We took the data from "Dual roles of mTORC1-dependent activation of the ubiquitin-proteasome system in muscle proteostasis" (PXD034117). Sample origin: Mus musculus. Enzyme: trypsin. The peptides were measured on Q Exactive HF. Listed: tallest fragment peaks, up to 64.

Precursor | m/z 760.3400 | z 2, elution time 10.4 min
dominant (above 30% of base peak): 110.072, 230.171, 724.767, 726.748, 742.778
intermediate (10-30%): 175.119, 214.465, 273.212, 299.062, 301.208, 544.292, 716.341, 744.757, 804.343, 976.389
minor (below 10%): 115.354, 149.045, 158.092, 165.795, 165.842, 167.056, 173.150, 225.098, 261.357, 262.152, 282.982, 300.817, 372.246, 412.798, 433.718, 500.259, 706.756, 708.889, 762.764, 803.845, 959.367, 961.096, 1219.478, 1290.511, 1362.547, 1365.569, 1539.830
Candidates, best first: {"(tmt)-AAGDGDC(cam)GSTHSR": "strong"}
PTMs: a TMT 6/10/11-plex tag on the N-terminus and carbamidomethylation on C7
Theoretical neutral mass: 1518.6684 Da
Mass error: -1.9 ppm
Organism: Mus musculus
Measured neutral mass: 1518.665 Da
Explained peaks:
m/z 110.072: imm(H)
m/z 158.092: y1-NH3
m/z 175.119: y1
m/z 230.171: whole tag
m/z 262.152: y2
m/z 273.212: a1
m/z 301.208: b1
m/z 372.246: b2
m/z 500.259: y4
m/z 544.292: b4
m/z 716.341: b6
m/z 804.343: y7
m/z 959.367: y9-NH3
m/z 976.389: y9
m/z 1219.478: y12